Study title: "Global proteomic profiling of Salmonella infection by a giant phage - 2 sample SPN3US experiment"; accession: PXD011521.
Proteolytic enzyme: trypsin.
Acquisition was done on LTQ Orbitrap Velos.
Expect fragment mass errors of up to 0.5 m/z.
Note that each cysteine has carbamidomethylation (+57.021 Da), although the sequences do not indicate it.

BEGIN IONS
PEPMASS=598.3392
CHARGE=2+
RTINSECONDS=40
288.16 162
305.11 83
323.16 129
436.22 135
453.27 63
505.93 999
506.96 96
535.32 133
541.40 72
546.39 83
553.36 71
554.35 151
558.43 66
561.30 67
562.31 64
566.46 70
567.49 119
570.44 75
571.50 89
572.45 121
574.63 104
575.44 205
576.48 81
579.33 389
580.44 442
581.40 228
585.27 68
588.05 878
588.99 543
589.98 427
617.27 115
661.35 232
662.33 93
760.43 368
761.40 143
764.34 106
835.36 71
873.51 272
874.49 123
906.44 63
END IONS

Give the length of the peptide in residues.
The peptide is 12 residues long.

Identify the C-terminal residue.
Residue: lysine (K).

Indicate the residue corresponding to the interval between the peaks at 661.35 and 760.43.
A gap of 99.08 fits valine (V), residue mass 99.07.

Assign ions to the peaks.
- y7, 661.35
- y8 +V, 760.43
- y9 +L, 873.51
- y10^2+ +H, 505.93
- y11^2+ +A, 541.40
- b3 +NAH, 323.16
- b4 +L, 436.22
- b5 +V, 535.32
- b9^2+, 453.27
- b3-18, 305.11
- y7 isotope, 662.33
- y8 isotope, 761.40
- y9 isotope, 874.49

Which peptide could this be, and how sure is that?
NAHLVATVVSGK
Estimated confidence: confident

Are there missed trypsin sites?
Zero.

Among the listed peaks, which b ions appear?
b3, b4, b5 and b9.

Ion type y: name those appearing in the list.
y7, y8, y9, y10 and y11.

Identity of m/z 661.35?
m/z 661.35 represents y7, namely the last 7 residues (ATVVSGK), charge 1+.